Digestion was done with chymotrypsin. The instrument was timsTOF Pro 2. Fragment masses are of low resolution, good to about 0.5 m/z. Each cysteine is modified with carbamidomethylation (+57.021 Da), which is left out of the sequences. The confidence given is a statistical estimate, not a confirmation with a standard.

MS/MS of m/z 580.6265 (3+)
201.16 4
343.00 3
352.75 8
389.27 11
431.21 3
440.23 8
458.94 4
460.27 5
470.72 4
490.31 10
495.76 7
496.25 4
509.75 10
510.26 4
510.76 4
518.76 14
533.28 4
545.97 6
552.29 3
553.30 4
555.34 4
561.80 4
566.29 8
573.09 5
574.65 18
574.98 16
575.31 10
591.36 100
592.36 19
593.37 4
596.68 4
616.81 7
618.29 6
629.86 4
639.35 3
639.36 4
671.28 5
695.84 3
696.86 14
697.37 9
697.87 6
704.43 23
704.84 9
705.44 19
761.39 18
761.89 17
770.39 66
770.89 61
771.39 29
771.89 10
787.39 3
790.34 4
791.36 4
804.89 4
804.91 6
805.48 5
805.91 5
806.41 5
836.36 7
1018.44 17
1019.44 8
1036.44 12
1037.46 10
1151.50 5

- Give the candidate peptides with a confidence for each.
  SLFDKDGDGTITTKEL
Probability: 0.99

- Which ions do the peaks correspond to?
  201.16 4 b2
343.00 3 ?
352.75 8 y6++
389.27 11 y3
431.21 3 ?
440.23 8 ?
458.94 4 ?
460.27 5 ?
470.72 4 ?
490.31 10 y4
495.76 7 ?
496.25 4 ?
509.75 10 b10-H2O++
510.26 4 ?
510.76 4 ?
518.76 14 b10++
533.28 4 ?
545.97 6 ?
552.29 3 ?
553.30 4 ?
555.34 4 ?
561.80 4 ?
566.29 8 b11-H2O++ or y11-H2O++
573.09 5 ?
574.65 18 ?
574.98 16 ?
575.31 10 y11++ or b11++
591.36 100 y5 or b5
592.36 19 ?
593.37 4 ?
596.68 4 ?
616.81 7 ?
618.29 6 ?
629.86 4 ?
639.35 3 ?
639.36 4 y12++
671.28 5 ?
695.84 3 ?
696.86 14 y13++
697.37 9 ?
697.87 6 ?
704.43 23 y6
704.84 9 ?
705.44 19 ?
761.39 18 y14-H2O++
761.89 17 ?
770.39 66 y14++
770.89 61 ?
771.39 29 ?
771.89 10 ?
787.39 3 y7-H2O
790.34 4 ?
791.36 4 ?
804.89 4 ?
804.91 6 b15++
805.48 5 y7
805.91 5 ?
806.41 5 ?
836.36 7 ?
1018.44 17 b10-H2O
1019.44 8 ?
1036.44 12 b10
1037.46 10 ?
1151.50 5 ?

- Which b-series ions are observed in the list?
  b2, b10 and b15.

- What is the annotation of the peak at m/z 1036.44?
  m/z 1036.44 = b10; the first 10 residues (SLFDKDGDGT), charge 1+.

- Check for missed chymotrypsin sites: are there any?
  Missed cleavage count: 2; located after L2 and F3.

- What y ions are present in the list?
  y3, y4, y6, y7, y12, y13 and y14.